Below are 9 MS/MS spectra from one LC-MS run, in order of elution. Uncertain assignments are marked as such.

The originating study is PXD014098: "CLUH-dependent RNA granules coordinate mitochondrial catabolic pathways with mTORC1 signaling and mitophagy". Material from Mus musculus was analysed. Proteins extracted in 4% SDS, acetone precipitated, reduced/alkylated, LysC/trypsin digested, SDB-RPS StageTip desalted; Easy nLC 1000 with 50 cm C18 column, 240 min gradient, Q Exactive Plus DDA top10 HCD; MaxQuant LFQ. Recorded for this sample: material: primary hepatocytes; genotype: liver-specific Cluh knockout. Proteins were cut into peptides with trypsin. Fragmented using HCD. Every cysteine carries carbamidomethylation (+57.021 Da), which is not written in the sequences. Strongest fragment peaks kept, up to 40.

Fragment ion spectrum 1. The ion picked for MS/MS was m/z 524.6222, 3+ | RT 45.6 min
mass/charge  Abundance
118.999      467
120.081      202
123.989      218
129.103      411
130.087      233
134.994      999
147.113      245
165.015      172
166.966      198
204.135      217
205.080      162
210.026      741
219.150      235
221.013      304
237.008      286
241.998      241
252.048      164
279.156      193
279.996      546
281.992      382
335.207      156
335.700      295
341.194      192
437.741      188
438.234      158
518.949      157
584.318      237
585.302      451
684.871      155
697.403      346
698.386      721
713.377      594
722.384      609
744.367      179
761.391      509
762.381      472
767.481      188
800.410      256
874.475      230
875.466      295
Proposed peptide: GQ[+0.9840]RELIIGDRQTGK
Assignment confidence: favoured, 80%
Also possible: nothing close
Neutral mass: 1570.845 Da
Explained peaks:
129.103: y1-H2O
130.087: y1-NH3
147.113: y1
204.135: y2
437.741: y8(2+)
518.949: parent-NH3(3+)
585.302: b5
684.871: b12(2+)
698.386: b6
713.377: b13(2+)
744.367: y7-NH3
761.391: y7
874.475: y8

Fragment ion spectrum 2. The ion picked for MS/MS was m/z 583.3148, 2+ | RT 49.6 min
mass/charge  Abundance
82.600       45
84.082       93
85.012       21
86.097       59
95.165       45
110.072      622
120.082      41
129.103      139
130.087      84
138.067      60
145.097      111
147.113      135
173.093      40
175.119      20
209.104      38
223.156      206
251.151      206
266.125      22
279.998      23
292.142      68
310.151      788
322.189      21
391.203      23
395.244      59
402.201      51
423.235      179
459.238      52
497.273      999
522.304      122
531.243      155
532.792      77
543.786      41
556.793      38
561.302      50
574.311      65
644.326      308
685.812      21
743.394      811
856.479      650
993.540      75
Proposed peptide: TAHIVLED[-18.0106]GTK
Assignment confidence: favoured, 65%
Also possible: TAHIVLEDGT[-18.0106]K - outside chance, 20%
Species: Mus musculus | Neutral mass: 1164.615 Da
Explained peaks, assuming the first:
84.082: immonium K-NH3
86.097: immonium L/I
110.072: immonium H
129.103: y1-H2O
130.087: y1-NH3
145.097: a2
147.113: y1
173.093: b2
209.104: internal AH
223.156: internal HI-CO
251.151: internal HI
266.125: y5(2+)
292.142: b3-H2O
310.151: b3
322.189: internal AHI
395.244: a4
402.201: y4
423.235: b4
497.273: y9(2+)
522.304: b5
531.243: y5
532.792: y10(2+)
574.311: parent-H2O(2+)
644.326: y6
743.394: y7
856.479: y8
993.540: y9

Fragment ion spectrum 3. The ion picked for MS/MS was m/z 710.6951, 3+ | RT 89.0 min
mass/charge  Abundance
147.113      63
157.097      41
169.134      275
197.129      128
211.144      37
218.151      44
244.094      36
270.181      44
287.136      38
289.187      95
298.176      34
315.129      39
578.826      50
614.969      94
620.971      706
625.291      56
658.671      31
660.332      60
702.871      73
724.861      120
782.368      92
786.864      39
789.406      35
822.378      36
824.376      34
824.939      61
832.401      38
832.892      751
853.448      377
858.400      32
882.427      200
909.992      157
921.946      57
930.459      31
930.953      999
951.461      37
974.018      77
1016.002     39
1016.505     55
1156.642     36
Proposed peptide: VGIPVTDEN[+0.9840]GTRLGESTNAAK
Assignment confidence: favoured, 70%
Also possible: VGIPVTDENGTRLGESTN[+0.9840]AAK - outside chance, 25%
Species: Mus musculus | Neutral mass: 2129.063 Da
Explained peaks, assuming the first:
147.113: y1
157.097: b2
169.134: internal PV-CO
197.129: internal PV
211.144: internal IP
218.151: y2
270.181: b3
287.136: internal TNA
289.187: y3
298.176: internal PVT
620.971: y18(3+)
660.332: y13(2+)
782.368: y15(2+)
824.376: y16-NH3(2+)
832.892: y16(2+)
882.427: y17(2+)
921.946: y18-H2O(2+)
930.953: y18(2+)
1016.002: y20(2+)
1016.505: y20(2+) iso1

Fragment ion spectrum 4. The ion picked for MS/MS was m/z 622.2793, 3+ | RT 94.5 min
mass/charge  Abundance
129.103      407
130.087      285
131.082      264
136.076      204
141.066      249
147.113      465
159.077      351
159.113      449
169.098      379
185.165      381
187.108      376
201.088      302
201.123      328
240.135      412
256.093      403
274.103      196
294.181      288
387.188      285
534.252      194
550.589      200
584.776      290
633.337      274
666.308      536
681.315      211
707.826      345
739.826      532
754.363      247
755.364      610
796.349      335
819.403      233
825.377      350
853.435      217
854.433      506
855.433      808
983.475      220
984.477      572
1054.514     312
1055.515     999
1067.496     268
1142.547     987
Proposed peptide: GTDIM[+15.9949]YTGTLDCW[+31.9898]RK
Assignment confidence: probable, 90%
Also possible: nothing close
Modifications: oxidation on M5 and dioxidation on W13 | Error: +1.6 ppm | Bond coverage: 9 of 14 | Species: Mus musculus | Neutral mass: 1863.816 Da
Explained peaks:
129.103: y1-H2O
130.087: y1-NH3
131.082: a2
136.076: immonium Y
141.066: b2-H2O
147.113: y1
159.077: b2
256.093: b3-H2O
274.103: b3
387.188: b4
534.252: y8(2+)
584.776: y9(2+)
666.308: y10(2+)
681.315: y4
707.826: y11-CH4SO(2+)
739.826: y11(2+)
796.349: y5
1067.496: y8

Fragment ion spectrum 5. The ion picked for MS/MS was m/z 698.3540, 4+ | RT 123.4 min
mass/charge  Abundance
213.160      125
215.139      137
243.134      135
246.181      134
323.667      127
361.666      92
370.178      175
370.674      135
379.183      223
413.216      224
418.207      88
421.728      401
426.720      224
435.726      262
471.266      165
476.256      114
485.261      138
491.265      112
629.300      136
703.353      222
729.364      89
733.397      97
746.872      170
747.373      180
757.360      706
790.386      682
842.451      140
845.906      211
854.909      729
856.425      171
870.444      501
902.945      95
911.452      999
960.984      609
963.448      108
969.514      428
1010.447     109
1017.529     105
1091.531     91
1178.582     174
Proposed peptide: GTGREQQIVIQ[+0.9840]SSGGLSKDDIENMVK
Assignment confidence: secure, 99%
Also possible: nothing close
Modifications: deamidation on Q11 | Error: +0.1 ppm | Bond coverage: 13 of 25 | Species: Mus musculus | Neutral mass: 2789.387 Da
Explained peaks:
213.160: internal IV
215.139: internal IQ[+0.9840]-CO
243.134: internal IQ[+0.9840]
246.181: y2
370.178: b7-H2O(2+)
370.674: b7-NH3(2+)
379.183: b7(2+)
426.720: b8-H2O(2+)
435.726: b8(2+)
476.256: b9-H2O(2+)
485.261: b9(2+)
491.265: y4
629.300: b6
703.353: y13(2+)
729.364: a7
733.397: y6
746.872: y14(2+)
747.373: y14(2+) iso1
757.360: b7
790.386: y15(2+)
842.451: a8
845.906: y16-H2O(2+)
854.909: y16(2+)
870.444: b8
902.945: y17-NH3(2+)
911.452: y17(2+)
960.984: y18(2+)
963.448: y8
969.514: b9
1017.529: y19(2+)
1178.582: y10

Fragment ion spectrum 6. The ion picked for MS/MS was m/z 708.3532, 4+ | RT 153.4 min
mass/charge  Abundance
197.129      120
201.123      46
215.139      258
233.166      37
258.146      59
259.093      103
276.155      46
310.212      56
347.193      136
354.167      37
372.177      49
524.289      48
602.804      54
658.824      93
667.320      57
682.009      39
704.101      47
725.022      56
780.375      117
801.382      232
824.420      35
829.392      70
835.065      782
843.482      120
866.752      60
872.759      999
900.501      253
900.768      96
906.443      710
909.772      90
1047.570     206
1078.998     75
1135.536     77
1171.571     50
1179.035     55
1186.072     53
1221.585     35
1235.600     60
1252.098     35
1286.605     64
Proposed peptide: ITITN[+0.9840]DQNRLTPEEIERMVNDAEK
Assignment confidence: outside chance, 30%
Also possible: ITITNDQ[+0.9840]NRLTPEEIERMVNDAEK - outside chance, 25%; ITITNDQN[+0.9840]RLTPEEIERMVNDAEK - outside chance, 25%
Species: Mus musculus | Neutral mass: 2829.384 Da
Explained peaks, assuming the first:
197.129: b2-H2O
215.139: b2
258.146: y2-H2O
259.093: internal EE
276.155: y2
310.212: b3-H2O
347.193: y3
354.167: internal EEI-H2O
372.177: internal EEI
602.804: y10(2+)
667.320: y11(2+)
682.009: y17(3+)
704.101: parent-NH3(4+)
780.375: y13(2+)
801.382: y20(3+)
835.065: y21(3+)
872.759: y22(3+)
906.443: y23(3+)
1135.536: y19-NH3(2+)
1252.098: y21(2+)

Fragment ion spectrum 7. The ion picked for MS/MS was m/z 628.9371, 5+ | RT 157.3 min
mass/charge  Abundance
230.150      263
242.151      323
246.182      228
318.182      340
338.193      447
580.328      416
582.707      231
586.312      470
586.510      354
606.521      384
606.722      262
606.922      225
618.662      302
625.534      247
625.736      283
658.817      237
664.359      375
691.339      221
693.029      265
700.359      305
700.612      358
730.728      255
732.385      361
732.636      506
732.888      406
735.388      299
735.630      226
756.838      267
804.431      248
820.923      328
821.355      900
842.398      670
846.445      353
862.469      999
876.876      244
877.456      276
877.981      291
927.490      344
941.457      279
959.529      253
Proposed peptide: ITKFENAFLSHVISQ[+0.9840]HQSLLGNIRSDGK
Assignment confidence: uncertain, 55%
Also possible: ITKFENAFLSHVISQHQ[+0.9840]SLLGNIRSDGK - outside chance, 30%
Species: Mus musculus | Neutral mass: 3139.649 Da
Explained peaks, assuming the first:
338.193: y6(2+)
580.328: y11(2+)
618.662: b16(3+)
625.534: parent-NH3(5+)
625.736: parent-NH3(5+) iso1
693.029: y19(3+)
730.728: y20(3+)
804.431: b7
820.923: y15(2+)
846.445: y8
877.456: y16(2+)
927.490: b16(2+)
959.529: y9

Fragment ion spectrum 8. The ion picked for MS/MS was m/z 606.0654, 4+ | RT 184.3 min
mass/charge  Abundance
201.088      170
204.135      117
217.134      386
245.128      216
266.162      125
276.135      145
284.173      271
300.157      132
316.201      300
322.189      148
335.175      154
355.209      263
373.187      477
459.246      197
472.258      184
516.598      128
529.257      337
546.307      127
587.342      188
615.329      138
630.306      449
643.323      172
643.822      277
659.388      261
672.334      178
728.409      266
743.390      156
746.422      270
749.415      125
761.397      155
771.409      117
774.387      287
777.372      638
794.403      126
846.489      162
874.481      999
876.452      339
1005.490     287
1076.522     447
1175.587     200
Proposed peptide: IQ[+0.9840]RFLSQPFQVAEVFTGHMGK
Assignment confidence: probable, 95%
Also possible: nothing close
Modifications: deamidation on Q2 | Error: +0.6 ppm | Bond coverage: 13 of 20 | Species: Mus musculus | Neutral mass: 2420.232 Da
Explained peaks:
201.088: internal AE
204.135: y2
217.134: internal PF-CO
245.128: internal PF
276.135: internal FQ
300.157: internal VAE
335.175: y3
373.187: internal QPF
472.258: internal PFQV
516.598: y14(3+)
529.257: y5
546.307: b4
615.329: b10-NH3(2+)
630.306: y6
643.323: y12-H2O(2+)
643.822: y12-NH3(2+)
659.388: b5
672.334: internal PFQVAE
728.409: b6-H2O
746.422: b6
774.387: y14(2+)
777.372: y7
846.489: a7
874.481: b7
876.452: y8
1005.490: y9
1076.522: y10
1175.587: y11

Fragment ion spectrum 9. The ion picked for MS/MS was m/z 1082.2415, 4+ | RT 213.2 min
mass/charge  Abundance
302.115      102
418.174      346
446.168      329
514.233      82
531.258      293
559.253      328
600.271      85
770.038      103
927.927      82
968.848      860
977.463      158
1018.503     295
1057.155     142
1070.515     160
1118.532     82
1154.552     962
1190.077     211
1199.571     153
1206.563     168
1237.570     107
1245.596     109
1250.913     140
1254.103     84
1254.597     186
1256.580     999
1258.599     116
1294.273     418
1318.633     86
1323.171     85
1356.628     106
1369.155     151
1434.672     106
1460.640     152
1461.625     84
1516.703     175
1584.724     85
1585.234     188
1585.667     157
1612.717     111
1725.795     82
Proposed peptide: GSDWLGDQDAIHYMTEQAPASVVELENYGMPFSRTED[-18.0106]GK
Assignment confidence: outside chance, 20%
Also possible: GSDWLGDQDAIHYMTEQAPASVVELENYGMPFS[-18.0106]RTEDGK - outside chance, 5%; GSDWLGDQDAIHYMTEQAPASVVELENYGMPFSRT[-18.0106]EDGK - outside chance, 5%; GSDWLGDQDAIHYMTEQAPASVVELENYGMPFSRTE[-18.0106]DGK - outside chance, 5%
Neutral mass: 4324.937 Da
Explained peaks, assuming the first:
302.115: internal DW
418.174: a4
446.168: b4
531.258: a5
559.253: b5
770.038: y21(3+)
927.927: y16(2+)
977.463: y17(2+)
1018.503: y9
1070.515: y19(2+)
1154.552: y21(2+)
1190.077: y22(2+)
1206.563: y11
1237.570: y33(3+)
1245.596: y23-NH3(2+)
1254.103: y23(2+)
1254.597: y23(2+) iso1
1256.580: y34(3+)
1294.273: y35(3+)
1318.633: y24(2+)
1369.155: y25(2+)
1434.672: y26(2+)
1584.724: y28(2+)
1585.234: y28(2+) iso1
1612.717: y14
1725.795: y15